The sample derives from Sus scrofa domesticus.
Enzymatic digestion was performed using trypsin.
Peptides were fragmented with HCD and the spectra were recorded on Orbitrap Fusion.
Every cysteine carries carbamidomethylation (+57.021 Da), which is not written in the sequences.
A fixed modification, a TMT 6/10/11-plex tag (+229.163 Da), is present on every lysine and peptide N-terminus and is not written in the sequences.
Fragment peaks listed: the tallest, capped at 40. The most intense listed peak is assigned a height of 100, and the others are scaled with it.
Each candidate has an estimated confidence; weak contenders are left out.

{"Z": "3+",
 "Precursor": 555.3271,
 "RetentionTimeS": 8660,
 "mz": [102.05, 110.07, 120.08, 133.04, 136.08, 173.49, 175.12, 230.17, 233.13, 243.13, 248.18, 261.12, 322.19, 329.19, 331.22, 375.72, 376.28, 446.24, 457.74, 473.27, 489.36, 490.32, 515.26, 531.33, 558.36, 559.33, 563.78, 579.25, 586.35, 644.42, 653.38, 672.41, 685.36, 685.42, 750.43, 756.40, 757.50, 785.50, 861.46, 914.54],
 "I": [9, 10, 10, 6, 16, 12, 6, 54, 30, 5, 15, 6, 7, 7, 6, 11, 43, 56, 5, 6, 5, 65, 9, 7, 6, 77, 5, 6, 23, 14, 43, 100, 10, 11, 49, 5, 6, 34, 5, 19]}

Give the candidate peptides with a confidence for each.
TDLLLEPYNK - 0.99

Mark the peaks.
imm E = 102.05 | imm Y = 136.08 | intact tag = 230.17 | int(PY-CO) = 233.13 | int(LE) = 243.13 | int(PY) = 261.12 | b1 = 331.22 | y4++ = 375.72 | y1 = 376.28 | b2 = 446.24 | y2 = 490.32 | a3 = 531.33 | b3 = 559.33 | a4 = 644.42 | y3 = 653.38 | b4 = 672.41 | y4 = 750.43 | a5 = 757.50 | b5 = 785.50 | y5-H2O = 861.46 | b6 = 914.54

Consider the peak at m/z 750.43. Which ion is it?
The m/z 750.43 peak is y4, meaning the last 4 residues (PYNK), charge 1+.